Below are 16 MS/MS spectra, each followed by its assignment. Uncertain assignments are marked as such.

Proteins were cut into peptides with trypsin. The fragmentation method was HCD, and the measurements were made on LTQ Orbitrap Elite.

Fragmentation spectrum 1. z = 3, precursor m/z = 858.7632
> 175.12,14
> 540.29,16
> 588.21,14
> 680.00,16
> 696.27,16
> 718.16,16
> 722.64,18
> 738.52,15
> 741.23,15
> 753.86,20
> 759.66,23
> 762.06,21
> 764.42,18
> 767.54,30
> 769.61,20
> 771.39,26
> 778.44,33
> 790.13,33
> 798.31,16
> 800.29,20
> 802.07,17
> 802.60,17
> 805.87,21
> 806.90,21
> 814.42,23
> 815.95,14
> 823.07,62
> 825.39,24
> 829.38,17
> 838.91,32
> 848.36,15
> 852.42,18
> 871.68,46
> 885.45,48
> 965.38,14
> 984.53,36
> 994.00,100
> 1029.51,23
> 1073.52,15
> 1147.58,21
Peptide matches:
1. AVAGEHTYPDKGSLYVATTHTQAR via the M+1 peak (90%)
Residues whose order the peaks leave open: A1-E5, H6-Y8, P9-L14, T18-A23
Peak annotations:
> 175.12,14 = y1
> 540.29,16 = ?
> 588.21,14 = ?
> 680.00,16 = ?
> 696.27,16 = ?
> 718.16,16 = ?
> 722.64,18 = ?
> 738.52,15 = ?
> 741.23,15 = ?
> 753.86,20 = ?
> 759.66,23 = ?
> 762.06,21 = ?
> 764.42,18 = ?
> 767.54,30 = ?
> 769.61,20 = ?
> 771.39,26 = ?
> 778.44,33 = ?
> 790.13,33 = ?
> 798.31,16 = ?
> 800.29,20 = ?
> 802.07,17 = ?
> 802.60,17 = ?
> 805.87,21 = ?
> 806.90,21 = ?
> 814.42,23 = y7
> 815.95,14 = ?
> 823.07,62 = ?
> 825.39,24 = ?
> 829.38,17 = b8
> 838.91,32 = ?
> 848.36,15 = ?
> 852.42,18 = p-H2O 3+
> 871.68,46 = ?
> 885.45,48 = y8
> 965.38,14 = ?
> 984.53,36 = y9
> 994.00,100 = ?
> 1029.51,23 = ?
> 1073.52,15 = y19 2+
> 1147.58,21 = y10

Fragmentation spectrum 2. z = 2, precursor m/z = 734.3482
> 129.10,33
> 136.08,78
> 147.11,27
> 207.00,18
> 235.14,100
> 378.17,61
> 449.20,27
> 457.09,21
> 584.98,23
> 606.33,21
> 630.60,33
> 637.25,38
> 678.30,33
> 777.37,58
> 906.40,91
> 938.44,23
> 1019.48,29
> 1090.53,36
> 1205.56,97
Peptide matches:
1. VYDALEVEN[Deamidated]GTEK (90%)
Error: +2.8 ppm; Residues whose order the peaks leave open: V1-Y2, E8-E12
Peak annotations:
> 129.10,33 = y1-H2O
> 136.08,78 = imm(Y)
> 147.11,27 = y1
> 207.00,18 = ?
> 235.14,100 = a2
> 378.17,61 = b3
> 449.20,27 = b4
> 457.09,21 = ?
> 584.98,23 = ?
> 606.33,21 = ?
> 630.60,33 = ?
> 637.25,38 = ?
> 678.30,33 = y6
> 777.37,58 = y7
> 906.40,91 = y8
> 938.44,23 = ?
> 1019.48,29 = y9
> 1090.53,36 = y10
> 1205.56,97 = y11

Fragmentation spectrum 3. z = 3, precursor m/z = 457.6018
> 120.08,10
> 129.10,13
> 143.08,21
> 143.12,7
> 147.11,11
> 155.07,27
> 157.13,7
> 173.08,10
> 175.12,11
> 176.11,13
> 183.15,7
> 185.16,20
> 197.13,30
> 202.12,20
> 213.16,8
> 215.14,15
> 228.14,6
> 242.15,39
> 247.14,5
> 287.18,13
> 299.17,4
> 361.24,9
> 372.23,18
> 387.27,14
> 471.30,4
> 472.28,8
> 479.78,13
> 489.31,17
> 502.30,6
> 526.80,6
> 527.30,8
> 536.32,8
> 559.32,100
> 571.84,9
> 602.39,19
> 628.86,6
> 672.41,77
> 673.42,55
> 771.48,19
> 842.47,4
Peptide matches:
1. LNALSAGAEIVRR via the M+1 peak (95%)
Residues whose order the peaks leave open: S5-G7, A8-R12
Peak annotations:
> 120.08,10 = ?
> 129.10,13 = ?
> 143.08,21 = ?
> 143.12,7 = ?
> 147.11,11 = ?
> 155.07,27 = ?
> 157.13,7 = ?
> 173.08,10 = ?
> 175.12,11 = y1
> 176.11,13 = ?
> 183.15,7 = ?
> 185.16,20 = ?
> 197.13,30 = ?
> 202.12,20 = ?
> 213.16,8 = ?
> 215.14,15 = ?
> 228.14,6 = b2
> 242.15,39 = ?
> 247.14,5 = ?
> 287.18,13 = ?
> 299.17,4 = b3
> 361.24,9 = ?
> 372.23,18 = y6 2+
> 387.27,14 = ?
> 471.30,4 = ?
> 472.28,8 = ?
> 479.78,13 = y9 2+
> 489.31,17 = ?
> 502.30,6 = ?
> 526.80,6 = ?
> 527.30,8 = ?
> 536.32,8 = y10 2+
> 559.32,100 = ?
> 571.84,9 = y11 2+
> 602.39,19 = ?
> 628.86,6 = y12 2+
> 672.41,77 = ?
> 673.42,55 = ?
> 771.48,19 = ?
> 842.47,4 = ?

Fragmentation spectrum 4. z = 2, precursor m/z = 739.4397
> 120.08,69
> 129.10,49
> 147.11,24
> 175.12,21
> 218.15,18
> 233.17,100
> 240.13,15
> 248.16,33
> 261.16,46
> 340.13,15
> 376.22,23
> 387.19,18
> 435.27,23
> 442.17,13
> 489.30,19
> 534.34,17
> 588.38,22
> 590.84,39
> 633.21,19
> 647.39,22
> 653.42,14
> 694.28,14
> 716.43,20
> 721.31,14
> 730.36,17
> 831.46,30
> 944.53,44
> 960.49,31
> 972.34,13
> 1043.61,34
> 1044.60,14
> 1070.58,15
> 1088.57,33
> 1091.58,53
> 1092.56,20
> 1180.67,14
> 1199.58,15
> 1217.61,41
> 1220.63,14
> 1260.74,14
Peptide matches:
1. ALLHVAK[Carbamidomethyl]VIEEAK (40%)
2. ALLHVAKVIEE[Carbamidomethyl]AK (20%)
3. ALLHVAKVIE[Carbamidomethyl]EAK (10%)
The fragments leave the site open.
Peak annotations (best match):
> 120.08,69 = ?
> 129.10,49 = y1-H2O
> 147.11,24 = y1
> 175.12,21 = ?
> 218.15,18 = y2
> 233.17,100 = ?
> 240.13,15 = ?
> 248.16,33 = ?
> 261.16,46 = ?
> 340.13,15 = ?
> 376.22,23 = ?
> 387.19,18 = ?
> 435.27,23 = b4
> 442.17,13 = ?
> 489.30,19 = ?
> 534.34,17 = b5
> 588.38,22 = ?
> 590.84,39 = y10 2+
> 633.21,19 = ?
> 647.39,22 = y11 2+
> 653.42,14 = ?
> 694.28,14 = ?
> 716.43,20 = ?
> 721.31,14 = ?
> 730.36,17 = ?
> 831.46,30 = ?
> 944.53,44 = ?
> 960.49,31 = ?
> 972.34,13 = ?
> 1043.61,34 = y9
> 1044.60,14 = ?
> 1070.58,15 = ?
> 1088.57,33 = ?
> 1091.58,53 = ?
> 1092.56,20 = ?
> 1180.67,14 = y10
> 1199.58,15 = ?
> 1217.61,41 = ?
> 1220.63,14 = ?
> 1260.74,14 = b11

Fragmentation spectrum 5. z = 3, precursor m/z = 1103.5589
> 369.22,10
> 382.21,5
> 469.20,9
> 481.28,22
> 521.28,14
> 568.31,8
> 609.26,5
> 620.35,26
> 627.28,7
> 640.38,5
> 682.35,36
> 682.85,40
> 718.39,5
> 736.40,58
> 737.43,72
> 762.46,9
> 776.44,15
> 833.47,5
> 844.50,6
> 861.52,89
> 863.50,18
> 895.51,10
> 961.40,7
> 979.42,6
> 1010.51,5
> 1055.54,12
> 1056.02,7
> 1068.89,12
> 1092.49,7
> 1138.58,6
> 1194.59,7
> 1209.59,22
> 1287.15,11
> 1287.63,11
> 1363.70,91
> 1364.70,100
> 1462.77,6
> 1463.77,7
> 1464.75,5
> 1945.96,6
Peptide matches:
1. VGPAGVSPAPPPNNTDSSSLVPGAQDSAPPGPTLR via the M+1 peak (70%)
2. VGPAGVSPAPPPNN[Deamidated]TDSSSLVPGAQDSAPPGPTLR (10%)
3. VGPAGVSPAPPPN[Deamidated]NTDSSSLVPGAQDSAPPGPTLR (10%)
Peak annotations (best match):
> 369.22,10 = y7 2+
> 382.21,5 = b5
> 469.20,9 = int PGAQD
> 481.28,22 = b6
> 521.28,14 = ?
> 568.31,8 = b7
> 609.26,5 = ?
> 620.35,26 = ?
> 627.28,7 = ?
> 640.38,5 = y6
> 682.35,36 = y14 2+
> 682.85,40 = y14 2+ 13C
> 718.39,5 = b9-H2O
> 736.40,58 = b9
> 737.43,72 = y7
> 762.46,9 = ?
> 776.44,15 = ?
> 833.47,5 = ?
> 844.50,6 = ?
> 861.52,89 = ?
> 863.50,18 = ?
> 895.51,10 = y9
> 961.40,7 = ?
> 979.42,6 = ?
> 1010.51,5 = y10
> 1055.54,12 = ?
> 1056.02,7 = ?
> 1068.89,12 = ?
> 1092.49,7 = ?
> 1138.58,6 = y11
> 1194.59,7 = ?
> 1209.59,22 = ?
> 1287.15,11 = ?
> 1287.63,11 = ?
> 1363.70,91 = y14
> 1364.70,100 = y14 13C
> 1462.77,6 = y15
> 1463.77,7 = y15 13C
> 1464.75,5 = ?
> 1945.96,6 = ?

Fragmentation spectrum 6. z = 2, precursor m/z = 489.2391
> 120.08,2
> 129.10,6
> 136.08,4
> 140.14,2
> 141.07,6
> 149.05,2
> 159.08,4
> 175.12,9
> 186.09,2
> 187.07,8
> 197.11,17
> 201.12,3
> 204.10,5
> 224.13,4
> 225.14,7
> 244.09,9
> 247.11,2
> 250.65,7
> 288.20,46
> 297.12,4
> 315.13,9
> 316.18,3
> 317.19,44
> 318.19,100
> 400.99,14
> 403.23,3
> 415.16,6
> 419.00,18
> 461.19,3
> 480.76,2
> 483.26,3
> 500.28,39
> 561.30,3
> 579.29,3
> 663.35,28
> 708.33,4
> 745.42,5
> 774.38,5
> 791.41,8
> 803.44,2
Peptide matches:
1. AN[Deamidated]QYPDLR (98%)
Error: +2.3 ppm; Residues whose order the peaks leave open: A1-N2
Peak annotations:
> 120.08,2 = ?
> 129.10,6 = ?
> 136.08,4 = imm(Y)
> 140.14,2 = ?
> 141.07,6 = ?
> 149.05,2 = ?
> 159.08,4 = a2
> 175.12,9 = y1
> 186.09,2 = ?
> 187.07,8 = b2
> 197.11,17 = ?
> 201.12,3 = ?
> 204.10,5 = ?
> 224.13,4 = ?
> 225.14,7 = ?
> 244.09,9 = ?
> 247.11,2 = ?
> 250.65,7 = y4 2+
> 288.20,46 = y2
> 297.12,4 = b3-H2O
> 315.13,9 = b3
> 316.18,3 = ?
> 317.19,44 = ?
> 318.19,100 = ?
> 400.99,14 = ?
> 403.23,3 = y3
> 415.16,6 = ?
> 419.00,18 = ?
> 461.19,3 = ?
> 480.76,2 = ?
> 483.26,3 = y4-NH3
> 500.28,39 = y4
> 561.30,3 = ?
> 579.29,3 = ?
> 663.35,28 = y5
> 708.33,4 = ?
> 745.42,5 = ?
> 774.38,5 = y6-NH3
> 791.41,8 = y6
> 803.44,2 = ?

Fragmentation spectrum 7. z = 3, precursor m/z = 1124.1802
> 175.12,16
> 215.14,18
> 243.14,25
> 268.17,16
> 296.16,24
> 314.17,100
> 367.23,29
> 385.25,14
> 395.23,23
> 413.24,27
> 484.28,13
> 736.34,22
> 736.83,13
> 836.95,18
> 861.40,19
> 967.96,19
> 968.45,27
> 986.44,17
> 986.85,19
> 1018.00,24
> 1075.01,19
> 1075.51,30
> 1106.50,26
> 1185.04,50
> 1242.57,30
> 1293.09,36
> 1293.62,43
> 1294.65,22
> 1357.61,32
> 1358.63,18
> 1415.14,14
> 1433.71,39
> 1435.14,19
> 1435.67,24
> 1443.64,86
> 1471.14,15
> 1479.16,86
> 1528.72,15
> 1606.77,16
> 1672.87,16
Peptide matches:
1. ELAVAGDETDGYDVNVDSNAGKDENETTTLAR via the M+1 peak (90%)
Residues whose order the peaks leave open: E1-L2, G11-Y12, D13-V14, N15-V16, S18-A31
Peak annotations:
> 175.12,16 = y1
> 215.14,18 = a2
> 243.14,25 = b2
> 268.17,16 = ?
> 296.16,24 = b3-H2O
> 314.17,100 = b3
> 367.23,29 = ?
> 385.25,14 = ?
> 395.23,23 = b4-H2O
> 413.24,27 = b4
> 484.28,13 = b5
> 736.34,22 = ?
> 736.83,13 = ?
> 836.95,18 = ?
> 861.40,19 = y16 2+
> 967.96,19 = y18 2+
> 968.45,27 = ?
> 986.44,17 = ?
> 986.85,19 = ?
> 1018.00,24 = ?
> 1075.01,19 = y20 2+
> 1075.51,30 = y20 2+ 13C
> 1106.50,26 = ?
> 1185.04,50 = y22 2+
> 1242.57,30 = y23 2+
> 1293.09,36 = y24 2+
> 1293.62,43 = ?
> 1294.65,22 = ?
> 1357.61,32 = y25 2+
> 1358.63,18 = ?
> 1415.14,14 = y26 2+
> 1433.71,39 = ?
> 1435.14,19 = y27-NH3 2+
> 1435.67,24 = ?
> 1443.64,86 = y27 2+
> 1471.14,15 = ?
> 1479.16,86 = y28 2+
> 1528.72,15 = ?
> 1606.77,16 = y15
> 1672.87,16 = ?

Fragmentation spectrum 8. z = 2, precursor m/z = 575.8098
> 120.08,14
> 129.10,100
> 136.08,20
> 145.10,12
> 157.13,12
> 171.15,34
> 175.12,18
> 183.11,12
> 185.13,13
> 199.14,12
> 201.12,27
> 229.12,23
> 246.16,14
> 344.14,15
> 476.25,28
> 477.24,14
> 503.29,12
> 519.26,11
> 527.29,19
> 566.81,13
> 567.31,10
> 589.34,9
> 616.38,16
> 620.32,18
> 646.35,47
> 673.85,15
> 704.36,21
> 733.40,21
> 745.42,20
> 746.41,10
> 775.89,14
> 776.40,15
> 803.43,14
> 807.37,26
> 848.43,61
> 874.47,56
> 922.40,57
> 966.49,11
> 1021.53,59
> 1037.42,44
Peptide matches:
1. IAYVVQ[Deamidated]TNGGK (50%)
2. IAYVVQTN[Deamidated]GGK (35%)
The fragments leave the site open.
Peak annotations (best match):
> 120.08,14 = ?
> 129.10,100 = y1-H2O
> 136.08,20 = imm(Y)
> 145.10,12 = ?
> 157.13,12 = a2
> 171.15,34 = ?
> 175.12,18 = ?
> 183.11,12 = ?
> 185.13,13 = b2
> 199.14,12 = ?
> 201.12,27 = ?
> 229.12,23 = ?
> 246.16,14 = ?
> 344.14,15 = ?
> 476.25,28 = y5
> 477.24,14 = ?
> 503.29,12 = ?
> 519.26,11 = y10 2+
> 527.29,19 = ?
> 566.81,13 = ?
> 567.31,10 = ?
> 589.34,9 = ?
> 616.38,16 = ?
> 620.32,18 = ?
> 646.35,47 = ?
> 673.85,15 = ?
> 704.36,21 = y7
> 733.40,21 = ?
> 745.42,20 = ?
> 746.41,10 = ?
> 775.89,14 = ?
> 776.40,15 = ?
> 803.43,14 = y8
> 807.37,26 = ?
> 848.43,61 = ?
> 874.47,56 = ?
> 922.40,57 = ?
> 966.49,11 = y9
> 1021.53,59 = ?
> 1037.42,44 = ?

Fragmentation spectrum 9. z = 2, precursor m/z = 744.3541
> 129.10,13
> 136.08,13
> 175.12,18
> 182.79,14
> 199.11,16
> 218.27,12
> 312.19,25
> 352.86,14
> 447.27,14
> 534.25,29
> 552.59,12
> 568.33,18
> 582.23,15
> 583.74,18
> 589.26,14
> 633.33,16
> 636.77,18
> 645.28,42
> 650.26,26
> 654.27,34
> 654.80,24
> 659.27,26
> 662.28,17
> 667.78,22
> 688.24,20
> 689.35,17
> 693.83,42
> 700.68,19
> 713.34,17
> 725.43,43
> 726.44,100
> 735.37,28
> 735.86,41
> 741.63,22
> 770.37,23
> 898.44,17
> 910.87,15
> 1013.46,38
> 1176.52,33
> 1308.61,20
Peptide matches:
1. TPLYDQHVAC[Carbamidomethyl]GAR (99%)
Error: -3.4 ppm; Residues whose order the peaks leave open: A9-A12
Peak annotations:
> 129.10,13 = ?
> 136.08,13 = imm(Y)
> 175.12,18 = y1
> 182.79,14 = ?
> 199.11,16 = b2
> 218.27,12 = ?
> 312.19,25 = b3
> 352.86,14 = ?
> 447.27,14 = ?
> 534.25,29 = y5
> 552.59,12 = ?
> 568.33,18 = ?
> 582.23,15 = ?
> 583.74,18 = ?
> 589.26,14 = ?
> 633.33,16 = y6
> 636.77,18 = ?
> 645.28,42 = ?
> 650.26,26 = ?
> 654.27,34 = ?
> 654.80,24 = ?
> 659.27,26 = ?
> 662.28,17 = ?
> 667.78,22 = ?
> 688.24,20 = ?
> 689.35,17 = ?
> 693.83,42 = y12 2+
> 700.68,19 = ?
> 713.34,17 = ?
> 725.43,43 = ?
> 726.44,100 = ?
> 735.37,28 = ?
> 735.86,41 = ?
> 741.63,22 = ?
> 770.37,23 = y7
> 898.44,17 = y8
> 910.87,15 = ?
> 1013.46,38 = y9
> 1176.52,33 = y10
> 1308.61,20 = ?

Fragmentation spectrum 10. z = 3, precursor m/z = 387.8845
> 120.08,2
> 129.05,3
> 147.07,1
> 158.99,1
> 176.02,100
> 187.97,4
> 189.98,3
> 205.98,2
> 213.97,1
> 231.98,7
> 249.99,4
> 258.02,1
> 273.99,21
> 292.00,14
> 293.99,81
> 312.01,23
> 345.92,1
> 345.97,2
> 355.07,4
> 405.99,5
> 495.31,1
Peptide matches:
1. RPAVAFALC[Carbamidomethyl]R via the M+1 peak (30%)
Peak annotations:
> 120.08,2 = imm(F)
> 129.05,3 = ?
> 147.07,1 = ?
> 158.99,1 = ?
> 176.02,100 = ?
> 187.97,4 = ?
> 189.98,3 = ?
> 205.98,2 = ?
> 213.97,1 = ?
> 231.98,7 = ?
> 249.99,4 = ?
> 258.02,1 = ?
> 273.99,21 = ?
> 292.00,14 = ?
> 293.99,81 = ?
> 312.01,23 = ?
> 345.92,1 = ?
> 345.97,2 = ?
> 355.07,4 = ?
> 405.99,5 = ?
> 495.31,1 = b5

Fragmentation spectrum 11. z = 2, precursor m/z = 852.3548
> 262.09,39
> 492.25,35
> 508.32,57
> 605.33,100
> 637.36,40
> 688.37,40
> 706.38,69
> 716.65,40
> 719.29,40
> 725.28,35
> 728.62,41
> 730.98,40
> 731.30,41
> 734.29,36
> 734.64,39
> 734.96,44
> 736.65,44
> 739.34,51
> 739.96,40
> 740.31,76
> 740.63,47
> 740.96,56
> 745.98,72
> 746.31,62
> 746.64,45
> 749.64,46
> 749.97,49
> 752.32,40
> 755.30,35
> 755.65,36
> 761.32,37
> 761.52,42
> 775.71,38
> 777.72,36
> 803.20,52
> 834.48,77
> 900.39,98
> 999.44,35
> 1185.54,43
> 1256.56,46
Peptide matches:
1. [Carbamidomethyl]-GM[Oxidation]GEADAVTGNTC[Carbamidomethyl]GYK (35%)
Peak annotations:
> 262.09,39 = b2
> 492.25,35 = ?
> 508.32,57 = ?
> 605.33,100 = ?
> 637.36,40 = ?
> 688.37,40 = ?
> 706.38,69 = ?
> 716.65,40 = ?
> 719.29,40 = ?
> 725.28,35 = y6-NH3
> 728.62,41 = ?
> 730.98,40 = ?
> 731.30,41 = ?
> 734.29,36 = ?
> 734.64,39 = ?
> 734.96,44 = ?
> 736.65,44 = ?
> 739.34,51 = ?
> 739.96,40 = ?
> 740.31,76 = ?
> 740.63,47 = ?
> 740.96,56 = ?
> 745.98,72 = ?
> 746.31,62 = ?
> 746.64,45 = ?
> 749.64,46 = ?
> 749.97,49 = ?
> 752.32,40 = ?
> 755.30,35 = ?
> 755.65,36 = ?
> 761.32,37 = ?
> 761.52,42 = ?
> 775.71,38 = ?
> 777.72,36 = ?
> 803.20,52 = ?
> 834.48,77 = ?
> 900.39,98 = y8
> 999.44,35 = ?
> 1185.54,43 = y11
> 1256.56,46 = y12

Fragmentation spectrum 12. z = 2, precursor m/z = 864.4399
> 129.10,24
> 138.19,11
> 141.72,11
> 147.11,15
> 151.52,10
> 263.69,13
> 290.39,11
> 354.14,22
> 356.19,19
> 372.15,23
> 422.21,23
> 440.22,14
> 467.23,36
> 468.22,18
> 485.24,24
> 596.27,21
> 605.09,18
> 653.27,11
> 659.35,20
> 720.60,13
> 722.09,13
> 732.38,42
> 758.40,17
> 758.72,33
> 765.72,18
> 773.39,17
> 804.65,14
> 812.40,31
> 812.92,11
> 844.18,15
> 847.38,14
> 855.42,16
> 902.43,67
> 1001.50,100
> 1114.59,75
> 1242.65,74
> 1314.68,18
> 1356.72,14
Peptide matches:
1. EGANIQIVENGQEVAR via the M+1 peak (90%)
Residues whose order the peaks leave open: E1-N4, G11-R16
Peak annotations:
> 129.10,24 = ?
> 138.19,11 = ?
> 141.72,11 = ?
> 147.11,15 = ?
> 151.52,10 = ?
> 263.69,13 = ?
> 290.39,11 = ?
> 354.14,22 = b4-H2O
> 356.19,19 = int NIQ
> 372.15,23 = b4
> 422.21,23 = ?
> 440.22,14 = ?
> 467.23,36 = b5-H2O
> 468.22,18 = ?
> 485.24,24 = b5
> 596.27,21 = b6-NH3
> 605.09,18 = ?
> 653.27,11 = ?
> 659.35,20 = y6
> 720.60,13 = ?
> 722.09,13 = ?
> 732.38,42 = ?
> 758.40,17 = ?
> 758.72,33 = ?
> 765.72,18 = ?
> 773.39,17 = y7
> 804.65,14 = ?
> 812.40,31 = ?
> 812.92,11 = ?
> 844.18,15 = ?
> 847.38,14 = ?
> 855.42,16 = ?
> 902.43,67 = y8
> 1001.50,100 = y9
> 1114.59,75 = y10
> 1242.65,74 = y11
> 1314.68,18 = ?
> 1356.72,14 = ?

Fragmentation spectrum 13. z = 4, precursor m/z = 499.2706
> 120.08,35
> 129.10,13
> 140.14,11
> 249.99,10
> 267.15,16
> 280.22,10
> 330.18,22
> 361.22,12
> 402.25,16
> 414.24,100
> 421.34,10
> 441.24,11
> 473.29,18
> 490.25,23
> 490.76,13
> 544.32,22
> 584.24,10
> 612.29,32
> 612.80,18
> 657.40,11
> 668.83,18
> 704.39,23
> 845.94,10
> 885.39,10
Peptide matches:
1. HIGSSAEQRQELLAAVGAR via the M+1 peak (90%)
Residues whose order the peaks leave open: H1-E11, G17-R19
Peak annotations:
> 120.08,35 = ?
> 129.10,13 = ?
> 140.14,11 = ?
> 249.99,10 = ?
> 267.15,16 = ?
> 280.22,10 = ?
> 330.18,22 = ?
> 361.22,12 = ?
> 402.25,16 = y4
> 414.24,100 = ?
> 421.34,10 = ?
> 441.24,11 = ?
> 473.29,18 = y5
> 490.25,23 = ?
> 490.76,13 = ?
> 544.32,22 = y6
> 584.24,10 = ?
> 612.29,32 = b11 2+
> 612.80,18 = ?
> 657.40,11 = y7
> 668.83,18 = b12 2+
> 704.39,23 = ?
> 845.94,10 = b16 2+
> 885.39,10 = ?

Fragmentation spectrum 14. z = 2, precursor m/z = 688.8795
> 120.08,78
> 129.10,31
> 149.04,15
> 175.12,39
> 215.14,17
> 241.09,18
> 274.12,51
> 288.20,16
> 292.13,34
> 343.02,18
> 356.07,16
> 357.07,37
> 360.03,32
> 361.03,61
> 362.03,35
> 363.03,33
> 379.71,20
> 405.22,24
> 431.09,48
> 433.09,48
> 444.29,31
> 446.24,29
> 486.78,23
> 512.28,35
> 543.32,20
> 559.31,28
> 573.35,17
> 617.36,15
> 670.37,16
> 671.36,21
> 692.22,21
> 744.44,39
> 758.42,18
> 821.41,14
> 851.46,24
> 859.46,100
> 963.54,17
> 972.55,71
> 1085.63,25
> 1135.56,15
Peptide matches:
1. GSFLIDK[Carbamidomethyl]DGIVR (75%)
Peak annotations:
> 120.08,78 = imm(F)
> 129.10,31 = ?
> 149.04,15 = ?
> 175.12,39 = y1
> 215.14,17 = ?
> 241.09,18 = ?
> 274.12,51 = b3-H2O
> 288.20,16 = ?
> 292.13,34 = b3
> 343.02,18 = ?
> 356.07,16 = ?
> 357.07,37 = ?
> 360.03,32 = ?
> 361.03,61 = ?
> 362.03,35 = ?
> 363.03,33 = ?
> 379.71,20 = ?
> 405.22,24 = b4
> 431.09,48 = ?
> 433.09,48 = ?
> 444.29,31 = y4
> 446.24,29 = ?
> 486.78,23 = y8 2+
> 512.28,35 = ?
> 543.32,20 = y9 2+
> 559.31,28 = y5
> 573.35,17 = ?
> 617.36,15 = ?
> 670.37,16 = ?
> 671.36,21 = ?
> 692.22,21 = ?
> 744.44,39 = y6
> 758.42,18 = ?
> 821.41,14 = ?
> 851.46,24 = ?
> 859.46,100 = y7
> 963.54,17 = ?
> 972.55,71 = y8
> 1085.63,25 = y9
> 1135.56,15 = ?

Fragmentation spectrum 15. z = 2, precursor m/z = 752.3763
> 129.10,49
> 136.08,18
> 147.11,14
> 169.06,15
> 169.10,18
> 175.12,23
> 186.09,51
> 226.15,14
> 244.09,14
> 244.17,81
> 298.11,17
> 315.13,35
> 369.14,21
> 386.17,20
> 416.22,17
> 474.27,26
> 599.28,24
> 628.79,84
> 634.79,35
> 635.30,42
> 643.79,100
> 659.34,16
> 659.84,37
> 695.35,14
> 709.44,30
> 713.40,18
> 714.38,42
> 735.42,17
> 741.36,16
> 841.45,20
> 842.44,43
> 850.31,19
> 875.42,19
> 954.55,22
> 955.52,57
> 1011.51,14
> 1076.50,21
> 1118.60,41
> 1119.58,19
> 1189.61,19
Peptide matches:
1. ANEAYLQGQLGN[Deamidated]PK (95%)
Error: +1.0 ppm; Residues whose order the peaks leave open: A1-N2, G8-L10, G11-N12
Peak annotations:
> 129.10,49 = y1-H2O
> 136.08,18 = imm(Y)
> 147.11,14 = y1
> 169.06,15 = b2-NH3
> 169.10,18 = ?
> 175.12,23 = ?
> 186.09,51 = b2
> 226.15,14 = y2-H2O
> 244.09,14 = int NE
> 244.17,81 = y2
> 298.11,17 = b3-NH3
> 315.13,35 = b3
> 369.14,21 = b4-NH3
> 386.17,20 = b4
> 416.22,17 = y4
> 474.27,26 = ?
> 599.28,24 = ?
> 628.79,84 = ?
> 634.79,35 = ?
> 635.30,42 = ?
> 643.79,100 = ?
> 659.34,16 = ?
> 659.84,37 = y12 2+
> 695.35,14 = ?
> 709.44,30 = ?
> 713.40,18 = ?
> 714.38,42 = y7
> 735.42,17 = ?
> 741.36,16 = ?
> 841.45,20 = ?
> 842.44,43 = y8
> 850.31,19 = ?
> 875.42,19 = ?
> 954.55,22 = ?
> 955.52,57 = y9
> 1011.51,14 = ?
> 1076.50,21 = ?
> 1118.60,41 = y10
> 1119.58,19 = ?
> 1189.61,19 = y11

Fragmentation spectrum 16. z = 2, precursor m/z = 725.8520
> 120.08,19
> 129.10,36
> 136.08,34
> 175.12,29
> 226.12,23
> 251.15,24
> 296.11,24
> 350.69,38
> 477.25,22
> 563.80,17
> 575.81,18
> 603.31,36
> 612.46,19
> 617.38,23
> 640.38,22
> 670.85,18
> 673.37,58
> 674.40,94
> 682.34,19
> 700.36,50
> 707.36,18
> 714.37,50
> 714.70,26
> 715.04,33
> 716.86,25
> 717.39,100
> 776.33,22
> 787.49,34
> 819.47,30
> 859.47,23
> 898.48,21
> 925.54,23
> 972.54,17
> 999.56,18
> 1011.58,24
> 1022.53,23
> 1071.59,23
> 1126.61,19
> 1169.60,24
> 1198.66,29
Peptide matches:
1. C[Carbamidomethyl]YDSHLGPVVFR via the M+1 peak (99%)
Residues whose order the peaks leave open: C1-Y2, S4-H5, P8-F11
Peak annotations:
> 120.08,19 = imm(F)
> 129.10,36 = ?
> 136.08,34 = imm(Y)
> 175.12,29 = y1
> 226.12,23 = ?
> 251.15,24 = ?
> 296.11,24 = a2
> 350.69,38 = ?
> 477.25,22 = ?
> 563.80,17 = y10 2+
> 575.81,18 = ?
> 603.31,36 = ?
> 612.46,19 = ?
> 617.38,23 = y5
> 640.38,22 = ?
> 670.85,18 = ?
> 673.37,58 = ?
> 674.40,94 = y6
> 682.34,19 = ?
> 700.36,50 = ?
> 707.36,18 = ?
> 714.37,50 = ?
> 714.70,26 = ?
> 715.04,33 = ?
> 716.86,25 = ?
> 717.39,100 = ?
> 776.33,22 = ?
> 787.49,34 = y7
> 819.47,30 = ?
> 859.47,23 = ?
> 898.48,21 = ?
> 925.54,23 = ?
> 972.54,17 = ?
> 999.56,18 = ?
> 1011.58,24 = y9
> 1022.53,23 = ?
> 1071.59,23 = ?
> 1126.61,19 = y10
> 1169.60,24 = ?
> 1198.66,29 = ?